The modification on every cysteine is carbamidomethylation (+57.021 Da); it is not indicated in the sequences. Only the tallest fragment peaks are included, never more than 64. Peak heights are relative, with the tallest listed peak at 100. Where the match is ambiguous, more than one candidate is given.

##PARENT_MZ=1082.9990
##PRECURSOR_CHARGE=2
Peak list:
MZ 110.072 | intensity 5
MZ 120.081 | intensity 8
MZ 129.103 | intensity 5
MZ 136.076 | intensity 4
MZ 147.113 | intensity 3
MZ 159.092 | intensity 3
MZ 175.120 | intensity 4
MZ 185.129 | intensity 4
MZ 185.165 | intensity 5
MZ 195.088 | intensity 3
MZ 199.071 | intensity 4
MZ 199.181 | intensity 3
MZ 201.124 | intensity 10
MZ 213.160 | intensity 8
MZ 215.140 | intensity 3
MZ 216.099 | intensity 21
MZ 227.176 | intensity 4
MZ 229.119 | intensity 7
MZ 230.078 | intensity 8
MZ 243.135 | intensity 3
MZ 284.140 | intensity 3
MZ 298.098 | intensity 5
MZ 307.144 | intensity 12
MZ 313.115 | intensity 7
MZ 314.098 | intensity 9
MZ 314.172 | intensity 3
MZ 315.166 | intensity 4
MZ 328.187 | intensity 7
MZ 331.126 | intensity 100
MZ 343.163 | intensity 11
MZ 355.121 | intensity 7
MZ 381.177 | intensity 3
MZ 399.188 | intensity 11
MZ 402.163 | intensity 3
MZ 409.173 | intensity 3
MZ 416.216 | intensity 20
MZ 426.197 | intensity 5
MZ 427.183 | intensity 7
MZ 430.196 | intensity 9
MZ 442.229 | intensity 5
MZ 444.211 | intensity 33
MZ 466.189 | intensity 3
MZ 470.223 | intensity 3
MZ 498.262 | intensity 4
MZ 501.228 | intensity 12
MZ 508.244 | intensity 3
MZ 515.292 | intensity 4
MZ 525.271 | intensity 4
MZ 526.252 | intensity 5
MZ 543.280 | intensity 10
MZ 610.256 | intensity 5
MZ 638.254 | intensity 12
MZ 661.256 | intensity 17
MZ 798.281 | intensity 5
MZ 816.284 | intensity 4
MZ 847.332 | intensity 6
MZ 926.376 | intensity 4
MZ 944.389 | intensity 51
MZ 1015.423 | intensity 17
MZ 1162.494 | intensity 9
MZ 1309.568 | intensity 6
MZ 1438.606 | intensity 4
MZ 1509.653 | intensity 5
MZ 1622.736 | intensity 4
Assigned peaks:
| m/z | ion |
|---|---|
| 147.11 | y1 |
| 307.14 | y2 |
| 501.23 | y4 |
| 661.26 | y5 |
| 847.33 | y6 |
| 944.39 | y7 |
| 1015.42 | y8 |
| 1162.49 | y9 |
| 1309.57 | y10 |
| 1438.61 | y11 |
| 1509.65 | y12 |
| 1622.74 | y13 |
| 216.10 | b2 |
| 331.13 | b3 |
| 444.21 | b4 |
| 543.28 | b5 |
| 129.10 | y1-H2O |
| 199.07 | b2-NH3 |
| 313.12 | b3-H2O |
| 314.10 | b3-NH3 |
| 426.20 | b4-H2O |
| 427.18 | b4-NH3 |
| 525.27 | b5-H2O |
| 526.25 | b5-NH3 |
| 416.22 | a4 |
| 185.13 | int LA |
| 185.17 | int IV-CO |
| 195.09 | int GH |
| 201.12 | int DI-CO |
| 213.16 | int IV |
| 229.12 | int DI |
| 230.08 | int ND |
| 284.14 | int PW |
| 298.10 | int HC |
| 314.17 | int LAE |
| 328.19 | int DIV |
| 343.16 | int NDI |
| 355.12 | int CGH |
| 442.23 | int NDIV |
| 638.25 | int PWCGH |
| 798.28 | int PWCGHC |
| 110.07 | Imm-H |
| 120.08 | Imm-F |
| 159.09 | Imm-W |
Top hit: TNDIVLAEFFAPWCGHCK, strong
PTMs: only the fixed ones
Elemental formula: C98H141N25O27S2
Monoisotopic mass: 2163.9870 Da
Intensity explained: 85%
Bond coverage: 15 of 17
Source protein: Protein disulfide-isomerase (NCU09223, Q7S399)
Position in protein: 37-54
Organism: Neurospora crassa
Measured neutral mass: 2163.983 Da

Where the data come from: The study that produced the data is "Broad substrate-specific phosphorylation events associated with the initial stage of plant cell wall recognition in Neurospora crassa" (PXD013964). The biological source of the sample is Neurospora crassa. Recorded for this sample: strain: FGSC 2489; genotype: wild type; medium: Vogel's salts, pre-grown on 2% sucrose; treatment: cellobiose; dose: 0.5%; time: 2 minute. Digest: trypsin. Instrument of acquisition: Q Exactive.